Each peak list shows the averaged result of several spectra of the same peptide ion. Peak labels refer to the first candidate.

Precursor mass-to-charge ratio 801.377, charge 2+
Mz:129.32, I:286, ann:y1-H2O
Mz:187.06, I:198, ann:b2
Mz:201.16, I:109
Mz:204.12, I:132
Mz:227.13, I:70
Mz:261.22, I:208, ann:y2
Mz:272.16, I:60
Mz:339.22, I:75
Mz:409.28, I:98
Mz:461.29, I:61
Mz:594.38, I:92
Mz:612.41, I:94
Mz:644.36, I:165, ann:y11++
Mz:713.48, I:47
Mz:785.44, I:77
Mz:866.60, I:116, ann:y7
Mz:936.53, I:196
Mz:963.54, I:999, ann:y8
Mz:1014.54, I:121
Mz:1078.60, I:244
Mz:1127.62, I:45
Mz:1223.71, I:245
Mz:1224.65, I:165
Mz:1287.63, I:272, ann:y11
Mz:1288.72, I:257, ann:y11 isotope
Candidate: ADQPINPSEM[Oxidation]LENK [0.90]
Mods: oxidation on M10; Calculated monoisotopic mass: 1600.7403 Da; Backbone bonds with an ion: 5 of 13

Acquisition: The sample under study is from Zea mays. Ions fragmented via HCD. Fragment m/z values are accurate only to about 0.5.